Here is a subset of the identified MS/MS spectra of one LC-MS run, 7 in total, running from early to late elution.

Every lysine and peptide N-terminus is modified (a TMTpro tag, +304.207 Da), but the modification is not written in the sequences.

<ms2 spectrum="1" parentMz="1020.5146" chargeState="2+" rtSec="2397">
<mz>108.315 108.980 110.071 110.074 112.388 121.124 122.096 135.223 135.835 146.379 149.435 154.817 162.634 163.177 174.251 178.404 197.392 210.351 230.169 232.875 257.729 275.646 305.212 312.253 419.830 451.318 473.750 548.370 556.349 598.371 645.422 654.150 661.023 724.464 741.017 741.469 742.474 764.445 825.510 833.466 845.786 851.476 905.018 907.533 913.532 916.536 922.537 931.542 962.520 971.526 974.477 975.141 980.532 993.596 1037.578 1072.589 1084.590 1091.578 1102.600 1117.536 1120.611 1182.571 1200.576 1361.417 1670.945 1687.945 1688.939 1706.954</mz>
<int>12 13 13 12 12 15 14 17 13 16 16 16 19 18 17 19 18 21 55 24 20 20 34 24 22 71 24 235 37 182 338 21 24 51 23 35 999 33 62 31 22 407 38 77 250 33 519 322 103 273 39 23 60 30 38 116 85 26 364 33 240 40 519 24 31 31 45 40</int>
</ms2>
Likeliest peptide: HRPSS[+79.9663]PAT[+79.9663]PPPK - 0.85; else HRPS[+79.9663]SPAT[+79.9663]PPPK - 0.15
Modifications: phosphorylation on S5 and phosphorylation on T8; Chemical formula: C72[13C]14H142N20[15N]4O28P2; Precursor error: -5.2 ppm; Share of listed intensity explained: 51%; Backbone bonds with an ion: 7 of 11; Neutral mass: 2039.015 Da
Fragment ions (top candidate): y1 = 451.318, y2 = 548.370, y3 = 645.422, y4 = 742.474, y7 = 1091.578, b2 = 598.371, b7 = 1117.536, y4-H2O = 724.464, y5-H3PO4 = 825.510, y7-H3PO4 = 993.596, b4-H2O = 764.445, b5-H3PO4 = 851.476, b8-H3PO4 = 1200.576, prec-H3PO4^2+ = 971.526, H immonium = 110.071, cleaved tag = 305.212

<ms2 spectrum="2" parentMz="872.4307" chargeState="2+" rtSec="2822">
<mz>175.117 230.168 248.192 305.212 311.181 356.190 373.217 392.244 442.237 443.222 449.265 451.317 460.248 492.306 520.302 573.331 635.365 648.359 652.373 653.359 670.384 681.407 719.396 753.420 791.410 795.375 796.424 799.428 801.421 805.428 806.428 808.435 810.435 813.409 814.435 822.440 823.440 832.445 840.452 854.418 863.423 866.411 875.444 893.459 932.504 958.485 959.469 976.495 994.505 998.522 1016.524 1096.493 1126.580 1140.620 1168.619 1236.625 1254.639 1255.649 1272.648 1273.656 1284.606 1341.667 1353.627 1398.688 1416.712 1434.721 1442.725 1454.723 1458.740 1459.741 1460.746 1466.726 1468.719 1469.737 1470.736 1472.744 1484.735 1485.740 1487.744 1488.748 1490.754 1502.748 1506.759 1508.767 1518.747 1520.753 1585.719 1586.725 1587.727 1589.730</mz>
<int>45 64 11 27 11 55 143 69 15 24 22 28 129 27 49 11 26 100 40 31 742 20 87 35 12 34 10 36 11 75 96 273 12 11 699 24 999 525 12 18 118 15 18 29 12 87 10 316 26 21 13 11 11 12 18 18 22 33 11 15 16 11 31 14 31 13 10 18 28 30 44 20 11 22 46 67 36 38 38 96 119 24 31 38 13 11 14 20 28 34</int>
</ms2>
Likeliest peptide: SGAQASST[+79.9663]PLSPTR - 0.98
Modifications: phosphorylation on T8; Chemical formula: C63[13C]7H120N19[15N]2O28P; Precursor error: -3.2 ppm; Share of listed intensity explained: 53%; Backbone bonds with an ion: 12 of 13; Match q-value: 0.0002; Neutral mass: 1742.847 Da
Fragment ions: y1 = 175.117, y3 = 373.217, y4 = 460.248, y5 = 573.331, y6 = 670.384, y10 = 1096.493, b1 = 392.244, b2 = 449.265, b3 = 520.302, b4 = 648.359, b5 = 719.396, b6 = 806.428, b7 = 893.459, b10 = 1284.606, y3-NH3 = 356.190, y4-H2O = 442.237, y4-NH3 = 443.222, y6-H2O = 652.373, y6-NH3 = 653.359, y7-H3PO4 = 753.420, y8-H3PO4 = 840.452, y10-H3PO4 = 998.522, y11-H3PO4 = 1126.580, y13-H3PO4 = 1254.639, b7-H2O = 875.444, b8-H3PO4 = 976.495, b11-H3PO4 = 1273.656, b11-H2O = 1353.627, a3 = 492.306, prec-H3PO4^2+ = 823.440, prec-H2O^2+ = 863.423, cleaved tag = 305.212, y13-H3PO4 isotope = 1255.649

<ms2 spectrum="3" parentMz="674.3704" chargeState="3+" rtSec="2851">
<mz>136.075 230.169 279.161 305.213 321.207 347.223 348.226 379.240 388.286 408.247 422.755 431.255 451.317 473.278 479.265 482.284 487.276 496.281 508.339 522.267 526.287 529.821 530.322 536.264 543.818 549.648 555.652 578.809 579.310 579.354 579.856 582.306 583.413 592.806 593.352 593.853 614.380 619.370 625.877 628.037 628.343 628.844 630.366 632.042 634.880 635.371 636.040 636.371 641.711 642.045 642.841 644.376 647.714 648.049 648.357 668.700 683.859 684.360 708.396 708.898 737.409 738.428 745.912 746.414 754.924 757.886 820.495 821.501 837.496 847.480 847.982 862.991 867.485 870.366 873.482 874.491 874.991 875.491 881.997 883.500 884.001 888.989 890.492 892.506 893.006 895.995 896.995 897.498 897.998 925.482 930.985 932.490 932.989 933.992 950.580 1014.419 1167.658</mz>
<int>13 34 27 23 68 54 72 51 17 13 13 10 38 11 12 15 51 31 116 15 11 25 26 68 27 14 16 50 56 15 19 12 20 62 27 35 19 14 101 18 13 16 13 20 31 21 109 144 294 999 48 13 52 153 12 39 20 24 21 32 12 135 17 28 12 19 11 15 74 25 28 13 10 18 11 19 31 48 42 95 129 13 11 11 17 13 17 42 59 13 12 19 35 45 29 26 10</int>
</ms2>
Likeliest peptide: RRAS[+79.9663]SEIVTEGK - 0.95
Modifications: phosphorylation on S4; Chemical formula: C70[13C]14H148N21[15N]4O29P; Precursor error: -3.4 ppm; Share of listed intensity explained: 26%; Backbone bonds with an ion: 5 of 11; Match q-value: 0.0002; Neutral mass: 2020.089 Da
Fragment ions: y1 = 451.317, y2 = 508.339, y4 = 738.428, y5 = 837.496, y6 = 950.580, b6^2+ = 536.264, b7^2+ = 592.806, y3-H2O = 619.370, b4-H3PO4^2+ = 379.240, b5-H3PO4^2+ = 422.755, b6-H3PO4^2+ = 487.276, b7-H3PO4^2+ = 543.818, b8-H3PO4^2+ = 593.352, b9-H2O^2+ = 683.859, b10-H3PO4^2+ = 708.396, prec-H3PO4^3+ = 641.711, prec-NH3^3+ = 668.700, cleaved tag = 305.213, b8-H3PO4^2+ isotope = 593.853, b9-H2O^2+ isotope = 684.360, b10-H3PO4^2+ isotope = 708.898

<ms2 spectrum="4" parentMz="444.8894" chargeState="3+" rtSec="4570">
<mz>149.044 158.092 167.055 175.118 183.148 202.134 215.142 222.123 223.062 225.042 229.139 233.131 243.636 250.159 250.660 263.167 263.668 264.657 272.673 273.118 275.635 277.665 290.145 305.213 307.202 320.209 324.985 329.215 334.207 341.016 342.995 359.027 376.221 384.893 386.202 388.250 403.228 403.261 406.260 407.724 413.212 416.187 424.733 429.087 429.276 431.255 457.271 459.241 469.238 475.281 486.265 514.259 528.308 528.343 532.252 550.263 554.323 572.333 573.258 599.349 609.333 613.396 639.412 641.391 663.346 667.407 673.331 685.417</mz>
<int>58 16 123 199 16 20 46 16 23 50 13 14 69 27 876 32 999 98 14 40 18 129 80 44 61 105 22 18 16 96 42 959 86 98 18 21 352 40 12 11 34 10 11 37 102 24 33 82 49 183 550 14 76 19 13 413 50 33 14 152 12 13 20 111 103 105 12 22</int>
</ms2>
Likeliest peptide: TS[+79.9663]PLM[+15.9949]LDR - 0.98
Modifications: phosphorylation on S2 and oxidation on M5; Chemical formula: C47[13C]7H95N12[15N]2O20PS; Precursor error: -1.3 ppm; Share of listed intensity explained: 32%; Backbone bonds with an ion: 7 of 7; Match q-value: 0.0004; Neutral mass: 1331.646 Da
Fragment ions: y1 = 175.118, y2 = 290.145, y3 = 403.228, y4 = 550.263, y4^2+ = 275.635, y5 = 663.346, b1 = 406.260, b2 = 573.258, y1-NH3 = 158.092, y2-NH3 = 273.118, y3-NH3 = 386.202, y4-CH4SO = 486.265, y4-H2O = 532.252, y4-CH4SO^2+ = 243.636, y5-CH4SO = 599.349, b2-H3PO4 = 475.281, b3-H3PO4 = 572.333, b4-H3PO4 = 685.417, cleaved tag = 305.213

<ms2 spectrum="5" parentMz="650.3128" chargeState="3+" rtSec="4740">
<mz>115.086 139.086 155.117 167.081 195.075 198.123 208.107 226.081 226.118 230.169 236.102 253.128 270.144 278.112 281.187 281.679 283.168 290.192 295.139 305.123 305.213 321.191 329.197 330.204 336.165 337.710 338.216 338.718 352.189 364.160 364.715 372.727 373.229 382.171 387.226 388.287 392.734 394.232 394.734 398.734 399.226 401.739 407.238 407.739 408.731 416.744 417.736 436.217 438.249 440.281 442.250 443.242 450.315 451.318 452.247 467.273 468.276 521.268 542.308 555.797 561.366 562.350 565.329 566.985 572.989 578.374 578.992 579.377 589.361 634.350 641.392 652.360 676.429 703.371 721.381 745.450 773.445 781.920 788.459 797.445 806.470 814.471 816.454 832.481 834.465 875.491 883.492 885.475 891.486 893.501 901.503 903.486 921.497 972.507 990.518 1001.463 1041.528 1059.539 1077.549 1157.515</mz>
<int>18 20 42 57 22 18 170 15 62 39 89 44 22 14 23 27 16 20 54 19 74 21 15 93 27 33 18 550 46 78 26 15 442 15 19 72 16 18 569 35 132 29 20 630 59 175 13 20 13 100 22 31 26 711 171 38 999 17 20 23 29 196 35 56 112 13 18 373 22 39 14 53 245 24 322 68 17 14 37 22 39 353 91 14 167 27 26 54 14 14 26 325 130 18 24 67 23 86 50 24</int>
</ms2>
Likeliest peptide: YPSS[+79.9663]ISSS[+79.9663]PQK - 0.95
Modifications: phosphorylation on S4 and phosphorylation on S8; Chemical formula: C67[13C]14H133N15[15N]4O31P2; Precursor error: -3.9 ppm; Share of listed intensity explained: 53%; Backbone bonds with an ion: 6 of 10; Neutral mass: 1947.917 Da
Fragment ions: y1 = 451.318, y2 = 579.377, y2^2+ = 290.192, y3 = 676.429, y3^2+ = 338.718, b1 = 468.276, b2 = 565.329, b3 = 652.360, y2-H2O = 561.366, y2-NH3 = 562.350, y2-NH3^2+ = 281.679, y3-NH3^2+ = 330.204, y4-H3PO4 = 745.450, y4-H3PO4^2+ = 373.229, y5-H3PO4 = 832.481, y5-H3PO4^2+ = 416.744, b3-H2O = 634.350, b4-H3PO4 = 721.381, b5-H3PO4 = 834.465, b6-H3PO4 = 921.497, b6-H2O = 1001.463, a1 = 440.281, internal PQ-CO = 198.123, internal PQ = 226.118, cleaved tag = 305.213

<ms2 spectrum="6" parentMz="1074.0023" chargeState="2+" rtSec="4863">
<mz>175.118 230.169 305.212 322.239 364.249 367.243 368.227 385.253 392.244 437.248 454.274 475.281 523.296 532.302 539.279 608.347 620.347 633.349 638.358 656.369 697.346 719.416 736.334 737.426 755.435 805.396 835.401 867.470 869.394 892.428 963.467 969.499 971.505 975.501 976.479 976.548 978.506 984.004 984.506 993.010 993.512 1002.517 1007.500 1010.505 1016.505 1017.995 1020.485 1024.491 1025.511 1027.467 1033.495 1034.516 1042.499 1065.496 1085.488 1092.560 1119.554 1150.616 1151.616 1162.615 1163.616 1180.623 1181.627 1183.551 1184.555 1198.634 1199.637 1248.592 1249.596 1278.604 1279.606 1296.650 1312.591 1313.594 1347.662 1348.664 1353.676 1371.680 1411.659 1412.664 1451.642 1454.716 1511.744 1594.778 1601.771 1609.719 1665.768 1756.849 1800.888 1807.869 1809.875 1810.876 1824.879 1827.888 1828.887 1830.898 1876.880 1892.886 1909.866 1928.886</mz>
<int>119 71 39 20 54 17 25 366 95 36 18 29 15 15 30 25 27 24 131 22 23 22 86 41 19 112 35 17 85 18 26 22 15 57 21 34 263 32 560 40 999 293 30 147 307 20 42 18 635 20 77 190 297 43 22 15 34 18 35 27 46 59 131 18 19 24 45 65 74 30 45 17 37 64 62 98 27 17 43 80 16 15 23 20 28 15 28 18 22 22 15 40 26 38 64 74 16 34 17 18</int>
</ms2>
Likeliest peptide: SM[+15.9949]GTGDSAGVEVPSS[+79.9663]PLR - 0.98
Modifications: oxidation on M2 and phosphorylation on S15; Chemical formula: C79[13C]7H145N22[15N]2O35PS; Precursor error: -1.7 ppm; Share of listed intensity explained: 27%; Backbone bonds with an ion: 10 of 17; Neutral mass: 2145.990 Da
Fragment ions: y1 = 175.118, y3 = 385.253, y6 = 736.334, y7 = 835.401, y12 = 1278.604, b1 = 392.244, b2 = 539.279, b4 = 697.346, b6 = 869.394, b8 = 1027.467, b10 = 1183.551, b11 = 1312.591, b12 = 1411.659, y3-H2O = 367.243, y3-NH3 = 368.227, y4-H3PO4 = 454.274, y6-H3PO4 = 638.358, y7-H3PO4 = 737.426, y12-H3PO4 = 1180.623, b2-CH4SO = 475.281, b3-CH4SO = 532.302, b4-CH4SO = 633.349, b6-CH4SO = 805.396, b7-CH4SO = 892.428, b8-CH4SO = 963.467, b9-CH4SO = 1020.485, b10-CH4SO = 1119.554, b11-CH4SO = 1248.592, b12-CH4SO = 1347.662, a1 = 364.249, cleaved tag = 305.212, b10 isotope = 1184.555, b11-CH4SO isotope = 1249.596, y12 isotope = 1279.606, b12-CH4SO isotope = 1348.664

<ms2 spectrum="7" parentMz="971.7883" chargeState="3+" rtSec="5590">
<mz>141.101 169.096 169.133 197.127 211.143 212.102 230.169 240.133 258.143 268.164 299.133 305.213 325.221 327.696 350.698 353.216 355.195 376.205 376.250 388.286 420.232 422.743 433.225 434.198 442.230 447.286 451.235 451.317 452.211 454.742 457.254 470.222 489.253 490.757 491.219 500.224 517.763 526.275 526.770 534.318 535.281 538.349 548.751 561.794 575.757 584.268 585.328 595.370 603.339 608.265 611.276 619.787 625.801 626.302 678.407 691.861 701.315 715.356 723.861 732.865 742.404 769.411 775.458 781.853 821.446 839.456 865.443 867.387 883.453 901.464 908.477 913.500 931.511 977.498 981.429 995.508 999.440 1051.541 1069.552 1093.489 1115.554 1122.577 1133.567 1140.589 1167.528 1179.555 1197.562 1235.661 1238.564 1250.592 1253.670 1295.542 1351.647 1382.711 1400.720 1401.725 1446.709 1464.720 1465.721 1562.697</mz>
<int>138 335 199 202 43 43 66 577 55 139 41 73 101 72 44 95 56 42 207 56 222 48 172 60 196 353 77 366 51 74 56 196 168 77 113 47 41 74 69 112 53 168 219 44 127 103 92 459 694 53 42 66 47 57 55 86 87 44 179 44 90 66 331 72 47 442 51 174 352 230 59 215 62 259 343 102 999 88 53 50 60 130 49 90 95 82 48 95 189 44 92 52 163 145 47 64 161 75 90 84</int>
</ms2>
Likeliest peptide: AASS[+79.9663]PSNPAALPVASDSS[+79.9663]PM[+15.9949]GSK - 0.95
Modifications: phosphorylation on S4, phosphorylation on S18 and oxidation on M20; Chemical formula: C104[13C]14H197N27[15N]4O47P2S; Precursor error: -3.2 ppm; Share of listed intensity explained: 65%; Backbone bonds with an ion: 15 of 22; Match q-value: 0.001; Neutral mass: 2912.343 Da
Fragment ions: y1 = 451.317, y2 = 538.349, y3 = 595.370, y4 = 742.404, y5 = 839.456, y5^2+ = 420.232, y7 = 1093.489, y9 = 1295.542, y12 = 1562.697, y12^2+ = 781.853, b1 = 376.250, b2 = 447.286, b3 = 534.318, b4 = 701.315, b7 = 999.440, b9 = 1167.528, b10 = 1238.564, b11 = 1351.647, y4-CH4SO = 678.407, y5-CH4SO = 775.458, y5-H2O = 821.446, y6-H3PO4 = 908.477, y6-H3PO4^2+ = 454.742, y7-H3PO4 = 995.508, y9-H3PO4 = 1197.562, y12-H3PO4 = 1464.720, y12-H3PO4^2+ = 732.865, b4-H3PO4 = 603.339, b6-H2O = 867.387, b7-H3PO4 = 901.464, b7-H2O = 981.429, b9-H3PO4 = 1069.552, b10-H3PO4 = 1140.589, b11-H3PO4 = 1253.670, internal PA-CO = 141.101, internal PA = 169.096, internal PV-CO = 169.133, internal PV = 197.127, internal LP = 211.143, internal NP = 212.102, internal PAA = 240.133, internal VAS = 258.143, internal PVA = 268.164, internal PSN = 299.133, internal PAAL = 353.216, internal PVAS = 355.195, internal PVASD = 470.222, cleaved tag = 305.213, y12-H3PO4 isotope = 1465.721

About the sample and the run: Conditions of this sample: fraction: 5. The protease here was trypsin. Fragment ions were generated by HCD.